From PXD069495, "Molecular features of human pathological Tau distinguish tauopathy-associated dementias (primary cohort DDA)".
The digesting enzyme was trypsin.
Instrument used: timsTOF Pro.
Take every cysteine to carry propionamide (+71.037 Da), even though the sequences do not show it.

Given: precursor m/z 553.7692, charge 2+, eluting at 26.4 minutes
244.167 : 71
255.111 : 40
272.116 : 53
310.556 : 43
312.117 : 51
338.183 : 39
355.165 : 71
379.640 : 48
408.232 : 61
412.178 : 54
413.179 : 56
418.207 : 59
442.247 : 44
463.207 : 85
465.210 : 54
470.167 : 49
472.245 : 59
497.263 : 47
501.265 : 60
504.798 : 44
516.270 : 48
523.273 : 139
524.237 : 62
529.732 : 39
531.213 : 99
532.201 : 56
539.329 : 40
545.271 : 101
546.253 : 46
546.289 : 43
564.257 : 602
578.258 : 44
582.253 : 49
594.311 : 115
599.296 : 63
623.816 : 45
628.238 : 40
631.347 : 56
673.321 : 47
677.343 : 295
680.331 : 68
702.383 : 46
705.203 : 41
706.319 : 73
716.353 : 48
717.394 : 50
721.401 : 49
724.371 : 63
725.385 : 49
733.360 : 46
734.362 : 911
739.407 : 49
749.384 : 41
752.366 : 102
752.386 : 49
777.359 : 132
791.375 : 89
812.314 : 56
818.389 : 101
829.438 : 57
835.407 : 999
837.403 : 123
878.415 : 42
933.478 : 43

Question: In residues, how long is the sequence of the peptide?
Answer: 10 residues long.

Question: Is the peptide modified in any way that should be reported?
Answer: No, nothing to report.

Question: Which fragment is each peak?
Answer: y3 (463.207); y4 (564.257); y5 (677.343); y6 (734.362); y7 (835.407); y7 2+ (418.207); y6-H2O (716.353); y7-NH3 (818.389); b4-H2O (355.165); b5-H2O (412.178)

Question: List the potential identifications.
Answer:
1. DGVTGITCNR (prob. 0.95)

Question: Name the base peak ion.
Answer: The peak at m/z 835.407 is the ion y7, which here means the last 7 residues (TGITCNR), charge 1+.